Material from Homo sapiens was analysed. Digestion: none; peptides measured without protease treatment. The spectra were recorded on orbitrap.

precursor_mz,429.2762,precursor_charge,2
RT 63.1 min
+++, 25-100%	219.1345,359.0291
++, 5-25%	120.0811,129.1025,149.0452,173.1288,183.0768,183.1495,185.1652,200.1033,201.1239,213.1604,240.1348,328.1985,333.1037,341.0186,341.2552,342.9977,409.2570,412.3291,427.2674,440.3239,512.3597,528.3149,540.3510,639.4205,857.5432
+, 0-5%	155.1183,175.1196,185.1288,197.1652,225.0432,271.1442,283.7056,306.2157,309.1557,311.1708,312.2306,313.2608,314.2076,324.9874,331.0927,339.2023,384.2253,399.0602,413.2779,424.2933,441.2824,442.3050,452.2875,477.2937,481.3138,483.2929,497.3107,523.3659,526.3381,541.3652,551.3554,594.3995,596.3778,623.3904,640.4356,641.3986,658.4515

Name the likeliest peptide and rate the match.
AQKVLVTV (confident, 98%)

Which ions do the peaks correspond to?
219.1345 -> y2, 658.4515 -> y6, 200.1033 -> b2, 328.1985 -> b3, 427.2674 -> b4, 540.3510 -> b5, 639.4205 -> b6, 201.1239 -> y2-H2O, 413.2779 -> y4-H2O, 640.4356 -> y6-H2O, 183.0768 -> b2-NH3, 311.1708 -> b3-NH3, 409.2570 -> b4-H2O, 512.3597 -> a5, 857.5432 -> precursor, 312.2306 -> internal VLV, 314.2076 -> internal LVT, 341.2552 -> internal KVL, 440.3239 -> internal KVLV

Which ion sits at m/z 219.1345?
m/z 219.1345 represents y2, namely the last 2 residues (TV), charge 1+.

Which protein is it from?
Lysine-specific histone demethylase 2 (KDM1B, Q8NB78), residues 620 to 627.